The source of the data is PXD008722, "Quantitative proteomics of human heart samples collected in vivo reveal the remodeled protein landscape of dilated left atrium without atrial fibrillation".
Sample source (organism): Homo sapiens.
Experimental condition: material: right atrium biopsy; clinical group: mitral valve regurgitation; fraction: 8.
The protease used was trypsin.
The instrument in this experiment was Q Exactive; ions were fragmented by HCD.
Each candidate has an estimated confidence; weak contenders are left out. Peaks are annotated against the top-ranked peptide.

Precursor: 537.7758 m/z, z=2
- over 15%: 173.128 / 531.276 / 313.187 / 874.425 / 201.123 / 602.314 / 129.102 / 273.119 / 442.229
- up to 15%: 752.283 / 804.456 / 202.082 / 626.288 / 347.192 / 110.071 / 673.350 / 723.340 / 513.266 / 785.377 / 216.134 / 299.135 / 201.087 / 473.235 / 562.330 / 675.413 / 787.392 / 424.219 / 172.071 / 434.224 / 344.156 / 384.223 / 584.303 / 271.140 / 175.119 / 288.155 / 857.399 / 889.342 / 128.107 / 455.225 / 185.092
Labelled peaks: 347.19 (y3), 434.22 (y4), 531.28 (y5), 602.31 (y6), 673.35 (y7), 787.39 (y8), 874.43 (y9), 201.12 (b2), 288.16 (b3), 473.24 (b5), 201.09 (y2-18), 513.27 (y5-18), 584.30 (y6-18), 857.40 (y9-17), 455.23 (b5-18), 173.13 (a2), 185.09 (int(PS)), 202.08 (int(SN)), 216.13 (int(SK)), 273.12 (int(SNA)), 313.19 (int(PSK)), 344.16 (int(SNAA)), 384.22 (int(APSK)), 442.23 (int(PSKE))
Candidate: SISNAAPSKEA
Assignment confidence: firm
Monoisotopic mass: 1073.5353 Da; Error: +1.6 ppm; Intensity explained: 76%; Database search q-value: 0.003; Measured neutral mass: 1073.537 Da; Termini: one end was not made by the enzyme